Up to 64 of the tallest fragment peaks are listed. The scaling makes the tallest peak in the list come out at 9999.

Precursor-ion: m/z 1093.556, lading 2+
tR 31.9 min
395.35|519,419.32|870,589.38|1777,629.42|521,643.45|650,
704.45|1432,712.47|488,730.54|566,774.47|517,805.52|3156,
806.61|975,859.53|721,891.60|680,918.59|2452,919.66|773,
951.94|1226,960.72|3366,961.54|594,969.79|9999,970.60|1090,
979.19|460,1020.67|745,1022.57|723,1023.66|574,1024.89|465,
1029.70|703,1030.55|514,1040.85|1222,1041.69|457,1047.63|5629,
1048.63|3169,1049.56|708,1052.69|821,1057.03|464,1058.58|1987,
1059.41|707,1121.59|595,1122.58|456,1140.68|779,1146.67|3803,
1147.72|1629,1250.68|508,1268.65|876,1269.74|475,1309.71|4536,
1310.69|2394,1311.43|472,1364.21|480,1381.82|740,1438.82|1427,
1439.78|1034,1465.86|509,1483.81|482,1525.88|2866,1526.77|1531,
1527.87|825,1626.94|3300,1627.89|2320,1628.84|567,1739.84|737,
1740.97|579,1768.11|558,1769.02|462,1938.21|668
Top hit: FTPTLTSEYVELTDGLYTK[Label:13C(6)15N(2)]
Chance of being right: 0.99
Close rivals: none
Mods: a heavy SILAC label on K19
Elemental formula: C94[13C]6H152N18[15N]2O34
Theoretical neutral mass: 2185.0922 Da
Species: Mus musculus
Precursor neutral mass: 2185.097 Da
Peak assignments:
395.35|519 = ?,419.32|870 = y3,589.38|1777 = y5,629.42|521 = ?,643.45|650 = b6-H2O,
704.45|1432 = y6,712.47|488 = ?,730.54|566 = b7-H2O,774.47|517 = ?,805.52|3156 = y7,
806.61|975 = y7 isotope,859.53|721 = b8-H2O,891.60|680 = ?,918.59|2452 = y8,919.66|773 = y8 isotope,
951.94|1226 = ?,960.72|3366 = y17-H2O++,961.54|594 = ?,969.79|9999 = y17++,970.60|1090 = ?,
979.19|460 = ?,1020.67|745 = ?,1022.57|723 = b9-H2O,1023.66|574 = b9-H2O isotope,1024.89|465 = ?,
1029.70|703 = y9-H2O,1030.55|514 = ?,1040.85|1222 = ?,1041.69|457 = ?,1047.63|5629 = y9,
1048.63|3169 = y9 isotope,1049.56|708 = ?,1052.69|821 = ?,1057.03|464 = ?,1058.58|1987 = ?,
1059.41|707 = ?,1121.59|595 = b10-H2O,1122.58|456 = b10-H2O isotope,1140.68|779 = ?,1146.67|3803 = y10,
1147.72|1629 = y10 isotope,1250.68|508 = b11-H2O,1268.65|876 = b11,1269.74|475 = b11 isotope,1309.71|4536 = y11,
1310.69|2394 = y11 isotope,1311.43|472 = ?,1364.21|480 = ?,1381.82|740 = b12,1438.82|1427 = y12,
1439.78|1034 = y12 isotope,1465.86|509 = ?,1483.81|482 = ?,1525.88|2866 = y13,1526.77|1531 = y13 isotope,
1527.87|825 = ?,1626.94|3300 = y14,1627.89|2320 = y14 isotope,1628.84|567 = ?,1739.84|737 = ?,
1740.97|579 = ?,1768.11|558 = b16,1769.02|462 = b16 isotope,1938.21|668 = y17

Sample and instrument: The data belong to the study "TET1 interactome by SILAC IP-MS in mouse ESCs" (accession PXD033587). The sample was prepared from Mus musculus. Experimental condition: material: embryonic stem cells; silac mix: empty vector IP (light) vs Tet1 FLAG IP (heavy). Protease used: trypsin. Spectra from LTQ Orbitrap Velos, fragmentation method CID. Fragment masses are of low resolution, good to about 0.5 m/z.